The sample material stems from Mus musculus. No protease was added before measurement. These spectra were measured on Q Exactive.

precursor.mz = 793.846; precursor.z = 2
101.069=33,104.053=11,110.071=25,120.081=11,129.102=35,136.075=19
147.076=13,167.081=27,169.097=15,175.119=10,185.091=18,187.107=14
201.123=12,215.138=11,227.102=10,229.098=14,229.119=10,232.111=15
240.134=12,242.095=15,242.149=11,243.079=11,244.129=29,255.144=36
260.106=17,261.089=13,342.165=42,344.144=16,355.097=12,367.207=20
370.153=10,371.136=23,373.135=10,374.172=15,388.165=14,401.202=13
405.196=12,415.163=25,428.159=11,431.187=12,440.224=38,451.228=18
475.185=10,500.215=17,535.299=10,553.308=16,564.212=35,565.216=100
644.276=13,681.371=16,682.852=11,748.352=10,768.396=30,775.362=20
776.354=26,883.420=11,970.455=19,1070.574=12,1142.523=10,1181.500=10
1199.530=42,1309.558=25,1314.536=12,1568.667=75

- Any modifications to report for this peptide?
  No, none to report.

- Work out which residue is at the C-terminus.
  Valine, i.e. V.

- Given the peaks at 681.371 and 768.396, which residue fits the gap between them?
  That is a gap of 87.025, so it matches serine (S) (residue mass 87.032).

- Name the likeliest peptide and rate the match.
  1. QMQGGDSDSGALGQHV 0.99

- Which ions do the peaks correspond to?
  255.144 y_2, 440.224 y_4, 553.308 y_5, 681.371 y_7, 768.396 y_8, 883.420 y_9, 970.455 y_10, 1142.523 y_12, 1199.530 y_13, 260.106 b_2, 388.165 b_3, 1181.500 y_13-H2O, 1309.558 y_14-H2O, 242.095 b_2-H2O, 243.079 b_2-NH3, 370.153 b_3-H2O, 371.136 b_3-NH3, 428.159 b_4-NH3, 1314.536 b_14-H2O, 101.069 a_1, 232.111 a_2, 242.149 int(GAL), 104.053 M immonium, 110.071 H immonium

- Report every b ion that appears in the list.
  b2 and b3.

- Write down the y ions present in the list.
  y2, y4, y5, y7, y8, y9, y10, y12 and y13.